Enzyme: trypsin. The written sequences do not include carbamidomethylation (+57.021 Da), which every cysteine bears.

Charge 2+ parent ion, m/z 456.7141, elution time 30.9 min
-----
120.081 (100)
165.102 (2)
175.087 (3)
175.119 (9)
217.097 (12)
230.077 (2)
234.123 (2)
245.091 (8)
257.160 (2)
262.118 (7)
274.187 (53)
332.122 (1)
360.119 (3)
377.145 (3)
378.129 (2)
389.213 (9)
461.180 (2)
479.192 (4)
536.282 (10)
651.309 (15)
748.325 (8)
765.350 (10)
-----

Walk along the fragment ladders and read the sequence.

Precursor m/z 456.7141, charge 2+, neutral mass 911.414 Da.

Series: y; read from: C-terminus; start: water plus a proton (19.018):
y1 175.119: +156.101 = R
y2 274.187: +99.068 = V
y3 389.213: +115.026 = D
y4 536.282: +147.069 = F
y5 651.309: +115.027 = D
y6 765.350: +114.041 = N
Beyond the last y ion, up to the whole peptide (MH+): 147.07 = F

In the b series, reading runs from the N-terminus and begins at a proton (1.007):
b2 262.118: +261.111 = a gap that may be F + N (this step gives no order)
b3 377.145: +115.027 = D

The matching sequence is FNDFDVR, which has a calculated mass of 911.414 Da.

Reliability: 0.99
Labelled peaks: y1 (175.119), y2 (274.187), y3 (389.213), y4 (536.282), y5 (651.309), y6 (765.350), b2 (262.118), b3 (377.145), y2-NH3 (257.160), y6-NH3 (748.325), b2-NH3 (245.091), b3-NH3 (360.119), a2 (234.123), int. ND (230.077), int. DFD (378.129), immonium F (120.081)